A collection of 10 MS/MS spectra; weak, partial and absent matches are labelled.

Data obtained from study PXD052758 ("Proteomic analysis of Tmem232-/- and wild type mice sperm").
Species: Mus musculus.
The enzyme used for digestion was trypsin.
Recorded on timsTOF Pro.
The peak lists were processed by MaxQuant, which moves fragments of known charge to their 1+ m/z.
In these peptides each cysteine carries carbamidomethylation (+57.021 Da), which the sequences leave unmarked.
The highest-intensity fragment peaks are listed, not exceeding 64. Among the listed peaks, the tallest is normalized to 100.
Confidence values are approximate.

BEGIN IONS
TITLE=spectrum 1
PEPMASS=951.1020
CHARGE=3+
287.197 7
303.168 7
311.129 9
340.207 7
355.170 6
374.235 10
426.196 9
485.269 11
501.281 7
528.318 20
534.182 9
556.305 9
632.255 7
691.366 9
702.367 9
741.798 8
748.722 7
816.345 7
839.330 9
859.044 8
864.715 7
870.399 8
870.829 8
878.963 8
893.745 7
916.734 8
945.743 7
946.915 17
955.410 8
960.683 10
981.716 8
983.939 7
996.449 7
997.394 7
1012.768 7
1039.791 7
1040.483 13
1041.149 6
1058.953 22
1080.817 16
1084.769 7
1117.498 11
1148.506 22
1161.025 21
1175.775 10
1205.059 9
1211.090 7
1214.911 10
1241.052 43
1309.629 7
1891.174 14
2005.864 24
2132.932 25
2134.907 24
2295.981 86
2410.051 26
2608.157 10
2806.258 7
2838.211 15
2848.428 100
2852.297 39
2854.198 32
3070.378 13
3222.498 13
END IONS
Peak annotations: 374.235 -> y4; 426.196 -> b5-NH3; 556.305 -> b6; 893.745 -> y24 3+; 1117.498 -> b20 2+; 1148.506 -> y20 2+; 1205.059 -> y21 2+; 2132.932 -> y19; 2295.981 -> y20; 2608.157 -> y23
First choice: ATAQALYQLSEDADNCITMHEN(+0.98)GAVK
Confidence: speculative, 30%
Neutral mass: 2850.284 Da

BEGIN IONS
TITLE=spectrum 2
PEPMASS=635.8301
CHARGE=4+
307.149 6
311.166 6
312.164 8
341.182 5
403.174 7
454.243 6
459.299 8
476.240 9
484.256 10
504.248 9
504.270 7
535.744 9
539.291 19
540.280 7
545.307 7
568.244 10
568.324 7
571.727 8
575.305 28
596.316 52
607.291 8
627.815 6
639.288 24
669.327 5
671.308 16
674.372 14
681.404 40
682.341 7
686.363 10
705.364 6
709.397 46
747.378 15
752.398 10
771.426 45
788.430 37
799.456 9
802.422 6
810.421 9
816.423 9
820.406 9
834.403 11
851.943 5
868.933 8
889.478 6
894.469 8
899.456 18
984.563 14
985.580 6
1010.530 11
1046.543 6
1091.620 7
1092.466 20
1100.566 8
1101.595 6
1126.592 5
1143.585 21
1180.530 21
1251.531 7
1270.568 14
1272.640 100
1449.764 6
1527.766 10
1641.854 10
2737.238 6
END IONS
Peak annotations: 341.182 -> internal PDK; 504.248 -> internal PDKY; 504.270 -> y4; 539.291 -> b5; 568.324 -> a6; 575.305 -> y5; 596.316 -> b6; 674.372 -> y6; 681.404 -> a7; 709.397 -> b7; 771.426 -> y7; 788.430 -> b8-H2O; 802.422 -> y14 2+; 1010.530 -> b19-NH3 2+; 1100.566 -> y10; 1527.766 -> b14
First choice: LGRPDGIPMPDKYSLEPVADELK
Confidence: good, 90%
Explained intensity: 39%
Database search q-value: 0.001
Taxon: Mus musculus
Neutral mass: 2539.291 Da
Order taken from the database: L1-D5, P8-M9, P10-Y13, L15-E16, D20-K23

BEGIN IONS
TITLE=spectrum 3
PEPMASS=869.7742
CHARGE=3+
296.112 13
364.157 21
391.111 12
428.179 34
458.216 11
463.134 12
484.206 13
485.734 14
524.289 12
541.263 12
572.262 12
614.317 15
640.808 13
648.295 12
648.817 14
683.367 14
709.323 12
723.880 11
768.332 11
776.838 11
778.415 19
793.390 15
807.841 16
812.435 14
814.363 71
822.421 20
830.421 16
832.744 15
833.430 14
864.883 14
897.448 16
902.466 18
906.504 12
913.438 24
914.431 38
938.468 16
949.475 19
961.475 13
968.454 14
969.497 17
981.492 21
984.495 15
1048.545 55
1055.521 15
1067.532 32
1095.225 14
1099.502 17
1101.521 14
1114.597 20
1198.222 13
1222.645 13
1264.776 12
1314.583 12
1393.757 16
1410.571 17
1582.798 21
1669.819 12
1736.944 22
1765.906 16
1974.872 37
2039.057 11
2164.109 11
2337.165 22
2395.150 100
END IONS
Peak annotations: 541.263 -> y9-H2O 2+; 814.363 -> y7; 913.438 -> y8; 984.495 -> y17 2+; 1067.532 -> b11; 1099.502 -> y9; 1314.583 -> y11; 1669.819 -> y14; 1765.906 -> y15-NH3; 2039.057 -> y18; 2395.150 -> y22
First choice: VLGPDSAANLELINTWVAENTN(+0.98)HK
Confidence: tentative, 40%
Could also be: VLGPDSAANLELINTWVAEN(+0.98)TNHK (speculative, 35%)
Neutral mass: 2606.301 Da

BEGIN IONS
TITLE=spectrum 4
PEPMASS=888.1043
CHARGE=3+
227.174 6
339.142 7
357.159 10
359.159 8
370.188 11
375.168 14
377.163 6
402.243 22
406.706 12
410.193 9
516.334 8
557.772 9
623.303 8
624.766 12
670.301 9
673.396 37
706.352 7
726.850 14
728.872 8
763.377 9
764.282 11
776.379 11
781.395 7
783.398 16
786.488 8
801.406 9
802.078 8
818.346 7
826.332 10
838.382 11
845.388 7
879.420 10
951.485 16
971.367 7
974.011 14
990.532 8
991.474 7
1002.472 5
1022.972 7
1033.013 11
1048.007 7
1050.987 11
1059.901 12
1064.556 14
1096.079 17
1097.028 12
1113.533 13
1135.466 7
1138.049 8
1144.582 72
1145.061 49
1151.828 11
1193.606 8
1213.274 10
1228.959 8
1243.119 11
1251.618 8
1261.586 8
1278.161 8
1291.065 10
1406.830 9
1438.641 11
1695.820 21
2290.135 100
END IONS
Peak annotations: 357.159 -> b3-H2O; 375.168 -> b3; 402.243 -> y3; 673.396 -> y6; 726.850 -> y12 2+; 763.377 -> y19 3+; 764.282 -> internal PCVEDY; 786.488 -> y7; 826.332 -> b7-H2O; 974.011 -> y16 2+; 1064.556 -> y9; 1113.533 -> b9; 1144.582 -> y19 2+; 1193.606 -> y10; 1243.119 -> y21-NH3 2+; 1251.618 -> y21 2+
First choice: CTLPEDQRLPCVEDYLSAILNR
Confidence: good, 90%
Explained intensity: 32%
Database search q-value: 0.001
Taxon: Mus musculus
Neutral mass: 2661.291 Da
Order taken from the database: T2-L3, P4-D6, Q7-L9, C11-V12, D14-Y15, S17-I19, L20-R22

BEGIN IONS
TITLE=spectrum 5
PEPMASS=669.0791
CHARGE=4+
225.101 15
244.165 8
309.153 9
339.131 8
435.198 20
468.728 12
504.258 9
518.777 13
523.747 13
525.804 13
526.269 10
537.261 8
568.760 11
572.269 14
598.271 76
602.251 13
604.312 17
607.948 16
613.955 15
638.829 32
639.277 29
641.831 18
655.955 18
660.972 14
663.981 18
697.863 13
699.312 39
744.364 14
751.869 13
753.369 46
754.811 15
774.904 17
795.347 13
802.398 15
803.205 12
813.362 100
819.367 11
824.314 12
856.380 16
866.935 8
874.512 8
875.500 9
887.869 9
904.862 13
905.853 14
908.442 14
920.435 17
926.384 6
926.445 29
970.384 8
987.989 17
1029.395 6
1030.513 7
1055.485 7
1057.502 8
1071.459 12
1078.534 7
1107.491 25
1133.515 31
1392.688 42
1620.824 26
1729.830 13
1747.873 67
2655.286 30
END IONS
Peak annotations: 435.198 -> y3; 598.271 -> y4; 638.829 -> b12 2+; 699.312 -> y5; 744.364 -> b14-H2O 2+; 753.369 -> b14 2+; 795.347 -> y6-H2O; 813.362 -> y6; 819.367 -> b8-H2O; 908.442 -> y7-H2O; 926.445 -> y7; 987.989 -> b18 2+; 1055.485 -> y8; 1078.534 -> b10; 1729.830 -> b16-H2O; 1747.873 -> b16
First choice: GNVEHKN(+0.98)GQLVVDNLEINTYQCK
Confidence: fair, 65%
Could also be: GN(+0.98)VEHKNGQLVVDNLEINTYQCK (speculative, 15%)
Taxon: Mus musculus
Neutral mass: 2672.287 Da

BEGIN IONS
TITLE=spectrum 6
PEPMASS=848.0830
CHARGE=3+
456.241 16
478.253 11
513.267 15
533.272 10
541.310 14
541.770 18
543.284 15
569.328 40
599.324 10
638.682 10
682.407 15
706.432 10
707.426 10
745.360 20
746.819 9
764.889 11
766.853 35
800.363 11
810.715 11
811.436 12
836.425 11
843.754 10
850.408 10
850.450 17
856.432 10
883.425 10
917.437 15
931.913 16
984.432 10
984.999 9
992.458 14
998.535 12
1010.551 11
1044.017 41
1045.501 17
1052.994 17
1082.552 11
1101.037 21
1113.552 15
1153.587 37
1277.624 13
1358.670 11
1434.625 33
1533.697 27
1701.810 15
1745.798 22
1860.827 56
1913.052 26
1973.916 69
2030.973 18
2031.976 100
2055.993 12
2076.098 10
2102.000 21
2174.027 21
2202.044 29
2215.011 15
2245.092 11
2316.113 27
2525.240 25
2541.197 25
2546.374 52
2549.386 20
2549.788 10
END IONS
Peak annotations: 456.241 -> b4; 569.328 -> b5; 682.407 -> b6; 745.360 -> y7; 766.853 -> y13 2+; 992.458 -> b17 2+; 1010.551 -> b9; 1044.017 -> y18 2+; 1045.501 -> y9; 1101.037 -> y19 2+; 1745.798 -> y15; 1860.827 -> y16; 1973.916 -> y17
First choice: LDINLLDNVVN(+0.98)CLYHGEGAQQR
Confidence: fair, 80%
Neutral mass: 2541.227 Da

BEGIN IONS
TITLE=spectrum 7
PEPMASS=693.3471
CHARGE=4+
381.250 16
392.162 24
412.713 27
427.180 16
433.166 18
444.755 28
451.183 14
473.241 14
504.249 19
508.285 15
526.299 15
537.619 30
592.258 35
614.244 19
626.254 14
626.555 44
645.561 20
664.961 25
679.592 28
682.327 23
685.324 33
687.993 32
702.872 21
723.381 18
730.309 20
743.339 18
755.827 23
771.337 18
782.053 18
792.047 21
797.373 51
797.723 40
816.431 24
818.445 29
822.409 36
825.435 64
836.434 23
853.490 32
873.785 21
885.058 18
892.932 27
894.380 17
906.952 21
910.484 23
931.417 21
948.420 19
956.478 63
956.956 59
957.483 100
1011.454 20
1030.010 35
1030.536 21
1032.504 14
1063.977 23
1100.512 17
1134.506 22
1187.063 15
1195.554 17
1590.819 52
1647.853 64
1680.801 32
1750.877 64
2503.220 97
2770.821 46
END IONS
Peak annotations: 381.250 -> b4; 626.555 -> y21 4+; 702.872 -> y12 2+; 797.373 -> y20 3+; 853.490 -> y8; 956.478 -> y16 2+; 1030.010 -> y17 2+; 1187.063 -> y20-NH3 2+; 1195.554 -> y20 2+; 1590.819 -> y13; 1647.853 -> y14; 2503.220 -> y21
First choice: GPLIN(+0.98)SEFYTGWLDHWGKPHSTVK
Confidence: fair, 70%
Could also be: GPLINSEFYTGWLDHWGKPHSTVK isolated at M+1 (speculative, 15%)
Neutral mass: 2769.359 Da

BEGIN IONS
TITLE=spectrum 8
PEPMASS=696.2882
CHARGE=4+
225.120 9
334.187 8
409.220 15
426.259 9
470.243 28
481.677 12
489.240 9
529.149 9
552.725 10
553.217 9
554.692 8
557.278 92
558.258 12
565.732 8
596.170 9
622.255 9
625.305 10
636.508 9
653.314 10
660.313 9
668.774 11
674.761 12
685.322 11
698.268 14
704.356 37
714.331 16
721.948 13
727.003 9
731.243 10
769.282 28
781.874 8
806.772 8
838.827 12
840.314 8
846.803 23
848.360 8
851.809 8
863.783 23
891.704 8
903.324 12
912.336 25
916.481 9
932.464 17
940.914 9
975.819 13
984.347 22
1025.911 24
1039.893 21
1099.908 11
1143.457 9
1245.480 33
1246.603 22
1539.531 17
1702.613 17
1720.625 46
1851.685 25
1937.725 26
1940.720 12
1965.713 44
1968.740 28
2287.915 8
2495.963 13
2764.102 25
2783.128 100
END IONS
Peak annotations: 225.120 -> b2-NH3; 409.220 -> y7 2+; 470.243 -> y4; 557.278 -> y5; 704.356 -> y6; 721.948 -> y18 3+; 1245.480 -> b10; 1246.603 -> y11; 1702.613 -> b14-H2O; 1720.625 -> b14; 1851.685 -> b15; 1937.725 -> a16; 1965.713 -> b16
First choice: LQFMVQGCENMCPSMNLFSHGTR with a calcium ion in place of two protons (+37.947 Da); the site is not settled
Confidence: tentative, 40%
Neutral mass: 2781.124 Da

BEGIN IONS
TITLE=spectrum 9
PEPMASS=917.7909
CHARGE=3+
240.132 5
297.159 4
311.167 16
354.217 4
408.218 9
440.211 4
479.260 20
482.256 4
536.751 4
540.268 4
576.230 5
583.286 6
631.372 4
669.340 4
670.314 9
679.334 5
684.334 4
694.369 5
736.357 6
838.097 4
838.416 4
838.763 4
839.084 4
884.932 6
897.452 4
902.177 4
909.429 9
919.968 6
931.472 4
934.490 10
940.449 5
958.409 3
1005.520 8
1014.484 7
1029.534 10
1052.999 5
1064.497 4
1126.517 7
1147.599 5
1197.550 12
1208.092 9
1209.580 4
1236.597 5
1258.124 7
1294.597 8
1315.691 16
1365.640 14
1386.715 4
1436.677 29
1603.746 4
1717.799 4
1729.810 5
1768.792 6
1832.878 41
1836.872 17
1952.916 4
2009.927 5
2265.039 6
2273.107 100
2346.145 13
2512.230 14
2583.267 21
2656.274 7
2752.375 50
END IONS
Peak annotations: 240.132 -> b3; 408.218 -> b5; 479.260 -> b6; 631.372 -> y6; 897.452 -> y19-H2O 2+; 934.490 -> y9; 940.449 -> b11; 1005.520 -> y10; 1052.999 -> y22 2+; 1147.599 -> y12; 1208.092 -> y26 2+; 1236.597 -> b14; 1315.691 -> y14; 1365.640 -> b15; 1386.715 -> y15; 1436.677 -> b16; 1729.810 -> b20-NH3; 2273.107 -> y24; 2512.230 -> y27; 2583.267 -> y28
First choice: APAPAAPAAAEPQAEAPAAAASSEQSVAVK plus a sodium ion in place of a proton (+21.982 Da), site not determined
Confidence: tentative, 40%
Neutral mass: 2750.351 Da

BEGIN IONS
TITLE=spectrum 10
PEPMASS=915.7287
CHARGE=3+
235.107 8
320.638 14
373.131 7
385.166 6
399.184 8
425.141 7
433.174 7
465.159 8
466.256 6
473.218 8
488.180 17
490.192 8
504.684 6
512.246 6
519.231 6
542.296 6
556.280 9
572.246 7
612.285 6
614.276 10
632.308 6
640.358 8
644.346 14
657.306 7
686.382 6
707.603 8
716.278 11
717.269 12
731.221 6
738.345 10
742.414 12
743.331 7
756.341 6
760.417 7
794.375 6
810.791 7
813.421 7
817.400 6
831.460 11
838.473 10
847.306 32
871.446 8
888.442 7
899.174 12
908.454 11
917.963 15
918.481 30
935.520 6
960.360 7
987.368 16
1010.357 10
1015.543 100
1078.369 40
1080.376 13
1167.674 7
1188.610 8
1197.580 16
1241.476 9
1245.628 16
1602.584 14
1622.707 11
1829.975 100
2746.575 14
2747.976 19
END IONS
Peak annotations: 488.180 -> b4; 490.192 -> internal CVTE; 686.382 -> y7-NH3; 716.278 -> b6; 742.414 -> y8-H2O; 760.417 -> y8; 831.460 -> y9; 847.306 -> b7; 918.481 -> y10; 1015.543 -> y11; 1078.369 -> b9; 1245.628 -> y13
First choice: M(+15.99)T(-18.01)EQPMMCAYCVTEPSAGSDVAAIK
Confidence: speculative, 20%
Could also be: M(+15.99)TE(-18.01)QPMMCAYCVTEPSAGSDVAAIK (speculative, 20%)
Neutral mass: 2744.164 Da